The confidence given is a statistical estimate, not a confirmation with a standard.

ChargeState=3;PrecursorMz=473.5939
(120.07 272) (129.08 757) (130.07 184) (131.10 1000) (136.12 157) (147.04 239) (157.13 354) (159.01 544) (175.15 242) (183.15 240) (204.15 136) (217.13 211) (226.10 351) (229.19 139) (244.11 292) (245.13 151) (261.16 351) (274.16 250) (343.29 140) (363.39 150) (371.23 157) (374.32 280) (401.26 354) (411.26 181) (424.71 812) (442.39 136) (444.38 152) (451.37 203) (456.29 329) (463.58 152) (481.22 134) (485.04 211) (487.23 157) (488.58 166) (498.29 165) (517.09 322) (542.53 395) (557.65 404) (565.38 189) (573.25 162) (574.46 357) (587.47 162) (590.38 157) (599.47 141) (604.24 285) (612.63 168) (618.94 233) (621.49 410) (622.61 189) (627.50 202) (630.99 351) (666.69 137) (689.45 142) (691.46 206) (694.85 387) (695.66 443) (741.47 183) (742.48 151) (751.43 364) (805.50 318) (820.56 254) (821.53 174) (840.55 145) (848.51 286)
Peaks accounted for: 147.04 is y1 +K | 204.15 is y2 +G | 261.16 is y3 +G | 374.32 is y4 +I | 487.23 is y5 +L | 691.46 is y7 +GM(ox) | 805.50 is y8 +N | 517.09 is y10++ +KV | 574.46 is y11++ +D | 630.99 is y12++ +I | 666.69 is y13++ +A | 159.01 is b2 +SA | 129.08 is y1-H2O | 498.29 is b5-NH3 | 131.10 is a2
Best match: SAIDKVNGM(ox)LIGGK, 99%
Modifications: oxidation on M9
Elemental formula: C60H107N17O20S
Precursor mass error: -0.0 ppm
Cleavages seen: 11 of 13
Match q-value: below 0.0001
Organism: Toxoplasma gondii
Measured neutral mass: 1417.760 Da
Stretches of unproven order: K5-V6, G8-M9

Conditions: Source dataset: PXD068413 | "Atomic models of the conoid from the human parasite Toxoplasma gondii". Taxon: Toxoplasma gondii. Proteolysis was carried out with trypsin. Instrument | Orbitrap Eclipse. Low-resolution MS/MS; allow 0.5 m/z on fragment masses.